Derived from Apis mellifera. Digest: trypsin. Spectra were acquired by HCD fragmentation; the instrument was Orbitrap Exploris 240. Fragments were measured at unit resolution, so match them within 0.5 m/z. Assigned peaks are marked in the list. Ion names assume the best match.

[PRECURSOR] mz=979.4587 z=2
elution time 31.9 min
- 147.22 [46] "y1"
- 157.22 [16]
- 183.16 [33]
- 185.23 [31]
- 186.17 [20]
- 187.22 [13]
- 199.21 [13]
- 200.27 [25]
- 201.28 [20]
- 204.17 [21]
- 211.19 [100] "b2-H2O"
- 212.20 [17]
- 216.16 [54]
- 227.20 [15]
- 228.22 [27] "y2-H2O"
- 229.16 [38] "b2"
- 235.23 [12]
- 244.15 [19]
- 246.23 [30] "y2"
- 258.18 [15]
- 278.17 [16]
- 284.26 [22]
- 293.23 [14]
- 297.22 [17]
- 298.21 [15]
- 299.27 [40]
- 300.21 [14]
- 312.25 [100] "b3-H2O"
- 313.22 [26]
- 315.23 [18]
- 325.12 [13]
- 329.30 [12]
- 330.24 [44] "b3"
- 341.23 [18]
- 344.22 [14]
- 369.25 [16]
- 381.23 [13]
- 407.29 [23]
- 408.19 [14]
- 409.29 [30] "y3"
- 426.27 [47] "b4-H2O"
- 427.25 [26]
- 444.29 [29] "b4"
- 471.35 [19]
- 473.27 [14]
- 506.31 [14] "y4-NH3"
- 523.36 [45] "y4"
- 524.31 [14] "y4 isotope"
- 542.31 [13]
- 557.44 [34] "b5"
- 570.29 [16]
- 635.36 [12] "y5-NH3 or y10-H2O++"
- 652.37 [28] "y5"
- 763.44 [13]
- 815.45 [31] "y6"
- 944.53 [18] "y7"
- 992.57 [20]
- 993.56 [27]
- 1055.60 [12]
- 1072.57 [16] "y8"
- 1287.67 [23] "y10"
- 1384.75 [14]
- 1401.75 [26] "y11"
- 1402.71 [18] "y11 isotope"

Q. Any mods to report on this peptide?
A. Reportable modification: yes; acetylation on the N-terminus.

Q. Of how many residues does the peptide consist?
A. The peptide has 16 residues.

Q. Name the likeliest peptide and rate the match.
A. [Acetyl]-SVTNLNSQQEYENYVK - 99%

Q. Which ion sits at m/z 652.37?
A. At m/z 652.37: y5, corresponding to the last 5 residues (ENYVK), charge 1+.

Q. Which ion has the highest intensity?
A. The m/z 211.19 peak is b2-H2O, meaning the first 2 residues (SV), charge 1+ after loss of water.

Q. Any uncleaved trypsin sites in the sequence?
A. No missed sites.

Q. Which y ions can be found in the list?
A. y1, y2, y3, y4, y5, y6, y7, y8, y10 and y11.